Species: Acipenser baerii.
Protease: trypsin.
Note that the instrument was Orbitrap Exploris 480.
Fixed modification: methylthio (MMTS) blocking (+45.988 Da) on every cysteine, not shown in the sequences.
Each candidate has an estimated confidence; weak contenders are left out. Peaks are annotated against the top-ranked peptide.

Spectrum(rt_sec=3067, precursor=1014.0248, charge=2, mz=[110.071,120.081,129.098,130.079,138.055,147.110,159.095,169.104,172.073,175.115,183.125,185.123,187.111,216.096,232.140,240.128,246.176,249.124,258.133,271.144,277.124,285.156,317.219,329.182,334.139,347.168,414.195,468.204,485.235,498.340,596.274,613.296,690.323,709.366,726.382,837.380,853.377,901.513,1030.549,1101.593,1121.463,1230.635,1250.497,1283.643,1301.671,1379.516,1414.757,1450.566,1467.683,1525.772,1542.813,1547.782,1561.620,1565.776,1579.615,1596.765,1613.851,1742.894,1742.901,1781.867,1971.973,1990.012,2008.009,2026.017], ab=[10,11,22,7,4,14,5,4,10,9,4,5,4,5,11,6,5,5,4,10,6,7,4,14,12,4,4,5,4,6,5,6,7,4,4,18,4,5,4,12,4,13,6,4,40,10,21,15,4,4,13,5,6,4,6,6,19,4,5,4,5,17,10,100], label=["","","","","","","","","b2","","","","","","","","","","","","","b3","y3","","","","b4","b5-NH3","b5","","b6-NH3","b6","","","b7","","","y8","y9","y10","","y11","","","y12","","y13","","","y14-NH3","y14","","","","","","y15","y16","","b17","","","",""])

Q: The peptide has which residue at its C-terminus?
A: That is lysine (K).

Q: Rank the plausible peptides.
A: GNLEAQIAEAEERGELAVK, 99%

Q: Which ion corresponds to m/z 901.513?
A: The identity of the m/z 901.513 peak is y8: the last 8 residues (ERGELAVK), charge 1+.

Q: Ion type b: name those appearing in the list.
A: b2, b3, b4, b5, b6, b7 and b17.

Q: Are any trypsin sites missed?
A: 1 (after R13).